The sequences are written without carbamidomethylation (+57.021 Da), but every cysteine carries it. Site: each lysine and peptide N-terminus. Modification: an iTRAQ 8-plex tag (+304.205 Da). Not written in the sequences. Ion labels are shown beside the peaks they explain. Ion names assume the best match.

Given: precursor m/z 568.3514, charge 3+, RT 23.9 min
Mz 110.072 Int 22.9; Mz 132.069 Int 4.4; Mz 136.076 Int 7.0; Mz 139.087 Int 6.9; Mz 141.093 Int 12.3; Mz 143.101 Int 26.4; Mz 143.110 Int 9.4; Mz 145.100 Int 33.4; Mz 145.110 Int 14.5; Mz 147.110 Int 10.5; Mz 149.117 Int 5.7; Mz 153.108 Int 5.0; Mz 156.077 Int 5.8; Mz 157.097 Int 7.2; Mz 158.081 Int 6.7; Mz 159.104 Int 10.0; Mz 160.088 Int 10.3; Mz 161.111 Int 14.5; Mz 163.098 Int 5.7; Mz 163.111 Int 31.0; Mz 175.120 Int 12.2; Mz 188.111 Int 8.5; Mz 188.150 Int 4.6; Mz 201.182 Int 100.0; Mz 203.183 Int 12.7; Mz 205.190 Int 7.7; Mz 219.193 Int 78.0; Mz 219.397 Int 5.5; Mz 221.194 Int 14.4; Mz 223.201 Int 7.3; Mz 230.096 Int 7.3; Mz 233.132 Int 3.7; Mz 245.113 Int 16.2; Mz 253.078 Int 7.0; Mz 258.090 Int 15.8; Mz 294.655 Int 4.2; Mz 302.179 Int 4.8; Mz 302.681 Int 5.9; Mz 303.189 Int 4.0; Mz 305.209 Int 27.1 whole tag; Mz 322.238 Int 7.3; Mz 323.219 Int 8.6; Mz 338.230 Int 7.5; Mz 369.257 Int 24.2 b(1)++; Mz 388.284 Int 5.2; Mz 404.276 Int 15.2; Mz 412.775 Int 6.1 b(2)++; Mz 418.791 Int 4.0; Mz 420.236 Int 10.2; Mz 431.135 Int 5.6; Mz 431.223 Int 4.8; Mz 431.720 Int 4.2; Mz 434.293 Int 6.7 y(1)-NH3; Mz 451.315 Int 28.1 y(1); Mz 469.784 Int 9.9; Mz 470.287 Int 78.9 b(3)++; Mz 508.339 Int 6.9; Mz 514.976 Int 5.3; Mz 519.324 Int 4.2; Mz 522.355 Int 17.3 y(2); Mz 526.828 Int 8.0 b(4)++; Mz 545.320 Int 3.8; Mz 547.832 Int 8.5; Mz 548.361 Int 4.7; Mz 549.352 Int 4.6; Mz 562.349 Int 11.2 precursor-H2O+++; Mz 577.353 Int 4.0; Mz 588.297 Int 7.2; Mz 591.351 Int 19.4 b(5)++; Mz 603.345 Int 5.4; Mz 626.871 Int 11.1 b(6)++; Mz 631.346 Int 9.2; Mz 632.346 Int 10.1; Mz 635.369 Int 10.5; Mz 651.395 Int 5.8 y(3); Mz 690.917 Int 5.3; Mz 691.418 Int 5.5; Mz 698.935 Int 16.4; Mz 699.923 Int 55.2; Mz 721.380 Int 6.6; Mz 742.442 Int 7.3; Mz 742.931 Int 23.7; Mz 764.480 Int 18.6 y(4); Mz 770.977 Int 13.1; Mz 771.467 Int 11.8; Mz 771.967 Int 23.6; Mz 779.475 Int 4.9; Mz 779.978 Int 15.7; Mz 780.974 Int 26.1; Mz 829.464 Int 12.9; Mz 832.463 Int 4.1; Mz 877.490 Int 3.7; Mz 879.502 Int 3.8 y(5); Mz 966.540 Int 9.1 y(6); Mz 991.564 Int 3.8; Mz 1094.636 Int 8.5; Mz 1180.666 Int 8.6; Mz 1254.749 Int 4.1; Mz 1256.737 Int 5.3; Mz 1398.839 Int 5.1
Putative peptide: KSDLEAK [0.99]
Mods: only the fixed ones | Monoisotopic mass: 1702.0393 Da | Explained intensity: 21% | Backbone bonds with an ion: 6 of 6 | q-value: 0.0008 | Measured neutral mass: 1702.032 Da | Order taken from the database: none

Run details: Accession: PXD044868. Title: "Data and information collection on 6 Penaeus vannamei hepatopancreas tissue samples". Source organism: Penaeus vannamei. The sample: material: hepatopancreas; treatment: white spot syndrome virus infection; time: 12 h post infection. Proteins were proteolysed with trypsin. Measurements were performed with Q Exactive HF as the instrument.